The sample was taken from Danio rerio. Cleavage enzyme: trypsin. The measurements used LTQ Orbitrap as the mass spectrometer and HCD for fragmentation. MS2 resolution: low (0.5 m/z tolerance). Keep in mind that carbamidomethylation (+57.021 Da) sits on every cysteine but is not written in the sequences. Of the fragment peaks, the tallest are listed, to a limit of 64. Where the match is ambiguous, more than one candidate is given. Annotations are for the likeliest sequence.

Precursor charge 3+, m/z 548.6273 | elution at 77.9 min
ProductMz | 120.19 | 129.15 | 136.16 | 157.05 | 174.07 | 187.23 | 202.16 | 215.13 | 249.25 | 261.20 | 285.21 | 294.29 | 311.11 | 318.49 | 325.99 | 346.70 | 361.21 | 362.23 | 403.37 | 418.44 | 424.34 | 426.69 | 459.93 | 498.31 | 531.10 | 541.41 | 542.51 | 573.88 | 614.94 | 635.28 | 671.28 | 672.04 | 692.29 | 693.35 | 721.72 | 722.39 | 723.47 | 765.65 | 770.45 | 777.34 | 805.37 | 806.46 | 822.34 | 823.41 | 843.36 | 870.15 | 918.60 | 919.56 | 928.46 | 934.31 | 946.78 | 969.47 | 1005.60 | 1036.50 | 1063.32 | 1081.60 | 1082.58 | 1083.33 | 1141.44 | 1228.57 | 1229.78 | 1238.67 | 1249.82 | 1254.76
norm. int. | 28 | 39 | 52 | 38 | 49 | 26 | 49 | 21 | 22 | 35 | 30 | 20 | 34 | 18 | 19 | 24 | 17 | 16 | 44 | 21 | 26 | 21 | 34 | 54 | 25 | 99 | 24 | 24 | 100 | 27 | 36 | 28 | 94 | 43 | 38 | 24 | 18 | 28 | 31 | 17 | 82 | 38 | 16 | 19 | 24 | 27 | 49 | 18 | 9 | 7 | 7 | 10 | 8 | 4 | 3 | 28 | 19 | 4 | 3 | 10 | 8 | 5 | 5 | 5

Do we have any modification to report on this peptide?
Nope.

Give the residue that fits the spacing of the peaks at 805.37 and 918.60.
The observed gap, 113.23, agrees with the residue mass of leucine or isoleucine (L/I), 113.08.

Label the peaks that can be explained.
y3 +SVR (361.21) | y4 +H (498.31) | y5 +H (635.28) | y5^2+ (318.49) | y6 +G (692.29) | y6^2+ (346.70) | y7 +I (805.37) | y7^2+ (403.37) | y8 +I (918.60) | y8^2+ (459.93) | y9 +Y (1081.60) | y9^2+ (541.41) | y10 +F (1228.57) | y10^2+ (614.94) | y11^2+ +L (671.28) | y12^2+ +T (721.72) | y13^2+ +S (765.65) | b2 +NS (202.16) | b10^2+ (573.88) | y1-H2O (157.05) | b3-H2O (285.21) | a2 (174.07) | immonium F (120.19) | immonium Y (136.16) | y6 iso1 (693.35) | y7 iso1 (806.46) | y8 iso1 (919.56) | y9 iso1 (1082.58)

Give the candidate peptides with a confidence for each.
NSTLFYIIGHHSVR [99%]

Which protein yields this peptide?
Vitellogenin 1 (vtg1, Q1LWN2), residues 995 to 1008; number of other genes with the same peptide: 1.

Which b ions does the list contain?
b2 and b10.